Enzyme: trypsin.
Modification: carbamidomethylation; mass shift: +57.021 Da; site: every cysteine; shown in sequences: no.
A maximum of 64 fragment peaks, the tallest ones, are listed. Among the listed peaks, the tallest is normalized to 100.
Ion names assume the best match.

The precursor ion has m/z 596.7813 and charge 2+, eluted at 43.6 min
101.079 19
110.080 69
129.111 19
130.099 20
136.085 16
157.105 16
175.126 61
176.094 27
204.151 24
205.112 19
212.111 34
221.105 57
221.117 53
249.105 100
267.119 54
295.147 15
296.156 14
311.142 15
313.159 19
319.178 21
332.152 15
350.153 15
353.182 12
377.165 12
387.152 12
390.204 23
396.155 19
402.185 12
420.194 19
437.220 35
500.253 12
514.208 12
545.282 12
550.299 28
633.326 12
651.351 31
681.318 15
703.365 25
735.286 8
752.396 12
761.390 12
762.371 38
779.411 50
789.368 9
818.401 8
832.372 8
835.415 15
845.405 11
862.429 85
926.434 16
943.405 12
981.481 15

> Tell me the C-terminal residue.
Arginine (R)

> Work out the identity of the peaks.
b2-H2O = 249.105; y1 = 175.126; b2 = 267.119; y6 = 779.411; y6-NH3 = 762.371; y3 = 437.220; y5 = 651.351; y4 = 550.299; y6++ = 390.204; immonium R = 129.111; y3-NH3 = 420.194; y7 = 926.434; b3-CH4SO = 350.153; y6-H2O = 761.390; internal-HM(ox)QT = 514.208; y5-H2O = 633.326

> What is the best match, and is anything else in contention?
- EHM(ox)QTLFDR	0.99

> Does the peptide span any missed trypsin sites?
It has none.

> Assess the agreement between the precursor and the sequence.
The theoretical value, m/z 596.7744, yields a relative error of +11.6 ppm.